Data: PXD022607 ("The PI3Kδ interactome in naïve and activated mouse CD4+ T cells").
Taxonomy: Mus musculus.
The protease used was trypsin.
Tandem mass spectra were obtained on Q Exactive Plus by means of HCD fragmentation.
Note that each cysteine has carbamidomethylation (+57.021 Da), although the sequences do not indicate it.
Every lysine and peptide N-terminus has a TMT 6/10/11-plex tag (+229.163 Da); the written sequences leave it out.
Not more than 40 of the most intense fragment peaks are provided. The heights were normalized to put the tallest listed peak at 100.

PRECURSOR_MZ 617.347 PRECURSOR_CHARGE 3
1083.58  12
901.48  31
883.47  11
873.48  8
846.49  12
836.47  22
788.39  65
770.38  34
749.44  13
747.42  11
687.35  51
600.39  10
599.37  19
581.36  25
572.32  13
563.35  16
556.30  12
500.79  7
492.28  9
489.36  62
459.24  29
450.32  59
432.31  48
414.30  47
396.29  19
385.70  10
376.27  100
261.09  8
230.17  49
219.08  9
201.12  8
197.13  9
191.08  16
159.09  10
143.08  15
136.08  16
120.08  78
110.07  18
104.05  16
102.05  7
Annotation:
102.05 → imm(E)
104.05 → imm(M)
191.08 → internal-SM-CO
201.12 → internal-LS
219.08 → internal-SM
230.17 → tag ion
261.09 → internal-ME
376.27 → y1+
459.24 → b2+
489.36 → y2+
572.32 → b3+
600.39 → y3-H2O+
687.35 → b4+
749.44 → y4+
770.38 → b5-H2O+
788.39 → b5+
836.47 → y5+
873.48 → a6+
883.47 → b6-H2O+
901.48 → b6+
1083.58 → b8-H2O+
Candidate: NDLDTLLSMEIK
Confidence: 0.99
Modified residues: only the fixed ones | Formula: C75[13C]8H142N16[15N]2O26S | Calculated monoisotopic mass: 1849.0272 Da | Explained intensity: 57%